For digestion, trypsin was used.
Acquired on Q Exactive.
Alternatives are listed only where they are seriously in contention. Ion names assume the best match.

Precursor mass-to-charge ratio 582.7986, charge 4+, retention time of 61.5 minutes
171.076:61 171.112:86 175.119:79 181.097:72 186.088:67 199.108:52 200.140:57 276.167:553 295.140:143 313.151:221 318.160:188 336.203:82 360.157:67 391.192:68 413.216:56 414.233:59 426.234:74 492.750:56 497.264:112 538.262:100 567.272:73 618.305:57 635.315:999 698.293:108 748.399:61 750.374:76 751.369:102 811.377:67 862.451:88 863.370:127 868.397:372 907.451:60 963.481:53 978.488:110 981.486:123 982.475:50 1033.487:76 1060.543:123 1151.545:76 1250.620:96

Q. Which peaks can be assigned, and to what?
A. y1 = 175.119, y2 = 276.167, y3 = 391.192, y4 = 538.262, y5 = 635.315, y5 2+ = 318.160, y6 = 748.399, y8 = 963.481, y9 = 1060.543, b3 = 336.203, b6 = 698.293, b7 = 811.377, b8 = 868.397, b9 = 981.486, b11-H2O = 1151.545, b12-H2O = 1250.620, int. LG = 171.112, int. PT-H2O = 181.097, int. PT = 199.108, int. PTN-H2O = 295.140, int. PTN = 313.151, int. PFD = 360.157, int. PTNI = 426.234

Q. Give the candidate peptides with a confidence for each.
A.
1) VVHC[Carbamidomethyl]SDLGLTSVPTNIPFDTR	almost certain, 99%

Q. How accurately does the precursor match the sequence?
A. The theoretical m/z is 582.7968, which gives an error of +3.1 ppm.

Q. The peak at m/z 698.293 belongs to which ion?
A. At m/z 698.293: b6, corresponding to the first 6 residues (VVHCSD), charge 1+.

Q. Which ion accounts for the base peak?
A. For m/z 635.315, the assignment is y5: the last 5 residues (PFDTR), charge 1+.